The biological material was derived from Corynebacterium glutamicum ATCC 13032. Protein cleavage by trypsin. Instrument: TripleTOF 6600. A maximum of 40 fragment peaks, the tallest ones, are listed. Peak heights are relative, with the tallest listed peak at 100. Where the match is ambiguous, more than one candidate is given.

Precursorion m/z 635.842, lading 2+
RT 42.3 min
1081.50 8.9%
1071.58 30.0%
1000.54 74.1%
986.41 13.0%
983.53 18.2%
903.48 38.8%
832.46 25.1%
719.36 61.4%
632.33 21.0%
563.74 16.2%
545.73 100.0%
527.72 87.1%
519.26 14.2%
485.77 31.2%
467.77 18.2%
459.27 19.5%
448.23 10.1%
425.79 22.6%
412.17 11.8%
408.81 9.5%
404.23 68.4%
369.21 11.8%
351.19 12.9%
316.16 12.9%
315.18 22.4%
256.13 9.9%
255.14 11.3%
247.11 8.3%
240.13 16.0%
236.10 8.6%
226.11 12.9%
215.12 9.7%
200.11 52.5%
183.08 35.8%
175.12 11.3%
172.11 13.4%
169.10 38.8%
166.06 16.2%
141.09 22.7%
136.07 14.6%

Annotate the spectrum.
404.23 y4 | 519.26 y5 | 632.33 y6 | 719.36 y7 | 832.46 y8 | 903.48 y9 | 1000.54 y10 | 1071.58 y11 | 200.11 b2 | 315.18 y3-H2O | 316.16 y3-NH3 | 351.19 y7-H2O²⁺ | 983.53 y10-NH3 | 183.08 b2-NH3

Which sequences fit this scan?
{"AQAPALSLDATGR": "99%"}

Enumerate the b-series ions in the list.
b2.

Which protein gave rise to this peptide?
Adenosine 5'-phosphosulfate reductase (cysH, Q8NLX0), residues 151 to 163.

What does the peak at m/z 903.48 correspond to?
At m/z 903.48: y9, corresponding to the last 9 residues (ALSLDATGR), charge 1+.

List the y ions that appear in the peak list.
y4, y5, y6, y7, y8, y9, y10 and y11.